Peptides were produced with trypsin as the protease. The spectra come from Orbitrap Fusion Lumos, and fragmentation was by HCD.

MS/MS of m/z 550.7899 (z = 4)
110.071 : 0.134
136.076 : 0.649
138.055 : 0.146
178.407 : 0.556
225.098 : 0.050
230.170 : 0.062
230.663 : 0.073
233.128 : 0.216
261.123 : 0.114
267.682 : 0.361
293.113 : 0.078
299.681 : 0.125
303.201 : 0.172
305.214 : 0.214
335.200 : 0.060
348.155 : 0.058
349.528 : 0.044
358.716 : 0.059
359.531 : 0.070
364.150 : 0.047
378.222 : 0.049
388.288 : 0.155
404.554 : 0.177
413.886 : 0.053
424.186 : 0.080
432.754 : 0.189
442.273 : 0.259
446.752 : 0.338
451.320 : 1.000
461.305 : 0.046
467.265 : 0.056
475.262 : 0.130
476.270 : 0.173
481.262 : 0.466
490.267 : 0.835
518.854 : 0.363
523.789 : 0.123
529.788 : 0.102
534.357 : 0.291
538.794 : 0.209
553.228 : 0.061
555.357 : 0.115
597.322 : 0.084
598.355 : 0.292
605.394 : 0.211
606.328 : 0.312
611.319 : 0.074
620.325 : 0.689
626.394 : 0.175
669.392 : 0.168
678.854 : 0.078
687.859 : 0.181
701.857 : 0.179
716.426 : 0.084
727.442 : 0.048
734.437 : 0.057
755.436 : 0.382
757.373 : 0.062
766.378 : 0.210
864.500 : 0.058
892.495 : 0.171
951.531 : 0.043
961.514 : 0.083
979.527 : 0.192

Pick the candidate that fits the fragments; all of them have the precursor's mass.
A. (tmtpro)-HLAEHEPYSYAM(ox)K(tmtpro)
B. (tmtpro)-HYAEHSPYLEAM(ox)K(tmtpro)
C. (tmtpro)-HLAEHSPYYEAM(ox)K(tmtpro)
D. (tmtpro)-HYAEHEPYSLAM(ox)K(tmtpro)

Which one? C, (tmtpro)-HLAEHSPYYEAM(ox)K(tmtpro).

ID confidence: 0.99
Peak identities:
110.071 immonium H
136.076 immonium Y
225.098 int. HS
233.128 int. PY-CO
261.123 int. PY
267.682 y2-CH4SO^2
293.113 int. YE
299.681 y2^2
303.201 y3-CH4SO^2
305.214 whole tag
335.200 y3^2
348.155 int. SPY
359.531 b7^3
364.150 int. YEA
378.222 b4^2
413.886 b8^3
424.186 int. PYY
442.273 b1
446.752 b5^2
451.320 y1
490.267 b6^2
529.788 b7-H2O^2
534.357 y2-CH4SO
538.794 b7^2
553.228 int. PYYE
555.357 b2
598.355 y2
605.394 y3-CH4SO
620.325 b8^2
626.394 b3
669.392 y3
701.857 b9^2
727.442 a4
734.437 y4-CH4SO
755.436 b4
757.373 b10-H2O^2
766.378 b10^2
864.500 a5
892.495 b5
951.531 a6
979.527 b6